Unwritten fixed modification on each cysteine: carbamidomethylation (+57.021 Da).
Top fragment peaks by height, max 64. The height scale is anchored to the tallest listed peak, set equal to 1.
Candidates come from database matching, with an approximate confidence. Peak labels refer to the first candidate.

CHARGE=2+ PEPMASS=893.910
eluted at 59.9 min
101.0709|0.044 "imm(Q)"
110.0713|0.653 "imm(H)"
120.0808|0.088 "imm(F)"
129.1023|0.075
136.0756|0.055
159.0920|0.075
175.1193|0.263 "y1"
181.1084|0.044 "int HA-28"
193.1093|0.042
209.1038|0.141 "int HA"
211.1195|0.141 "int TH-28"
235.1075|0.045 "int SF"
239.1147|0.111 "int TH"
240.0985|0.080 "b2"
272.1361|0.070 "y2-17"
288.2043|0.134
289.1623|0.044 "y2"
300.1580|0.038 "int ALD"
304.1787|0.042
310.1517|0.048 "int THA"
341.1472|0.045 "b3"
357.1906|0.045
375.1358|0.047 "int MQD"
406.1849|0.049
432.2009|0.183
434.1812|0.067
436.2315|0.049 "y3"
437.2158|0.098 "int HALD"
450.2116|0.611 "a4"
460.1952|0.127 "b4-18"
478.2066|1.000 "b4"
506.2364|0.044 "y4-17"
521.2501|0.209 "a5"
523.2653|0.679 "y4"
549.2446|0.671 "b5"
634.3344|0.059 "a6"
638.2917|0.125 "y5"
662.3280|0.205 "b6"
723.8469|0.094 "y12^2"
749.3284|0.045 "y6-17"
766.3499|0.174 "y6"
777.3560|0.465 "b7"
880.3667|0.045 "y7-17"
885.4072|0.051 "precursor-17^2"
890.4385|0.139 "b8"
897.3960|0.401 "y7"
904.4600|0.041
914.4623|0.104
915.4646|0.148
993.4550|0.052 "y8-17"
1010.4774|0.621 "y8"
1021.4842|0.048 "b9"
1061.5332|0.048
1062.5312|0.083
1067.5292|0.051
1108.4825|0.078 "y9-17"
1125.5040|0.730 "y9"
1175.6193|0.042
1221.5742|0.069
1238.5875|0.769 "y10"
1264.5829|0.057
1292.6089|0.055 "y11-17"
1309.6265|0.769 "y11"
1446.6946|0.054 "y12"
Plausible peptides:
#1 (pyro)-QQTHALDIMQDSFNR 99%
Modifications: cyclisation to pyroglutamate on the N-terminus; Chemical formula: C75H115N23O26S; Calculated mass: 1785.8104 Da; Matched intensity: 88%; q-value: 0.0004; From protein: Clusterin (CLU, A0A6J2DAG9); Position in protein: 167-181; Species: Zalophus californianus; Observed mass: 1785.805 Da; Stretches of unproven order: Q1-Q2

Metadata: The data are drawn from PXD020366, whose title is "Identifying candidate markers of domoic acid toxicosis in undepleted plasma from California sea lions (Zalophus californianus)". The sample was prepared from Zalophus californianus. Plasma diluted, reduced (DTT), alkylated (chloroacetamide), LysC/trypsin digested, C18 spin-column cleanup; nanoLC C18 65 min gradient on Orbitrap Fusion Lumos, positive mode, data-dependent HCD, high-resolution MS1 and MS2, label-free MS1 quantification. Conditions of this sample: material: plasma, undepleted. Cleavage enzyme: trypsin. The experiment used Orbitrap Fusion Lumos as its mass spectrometer.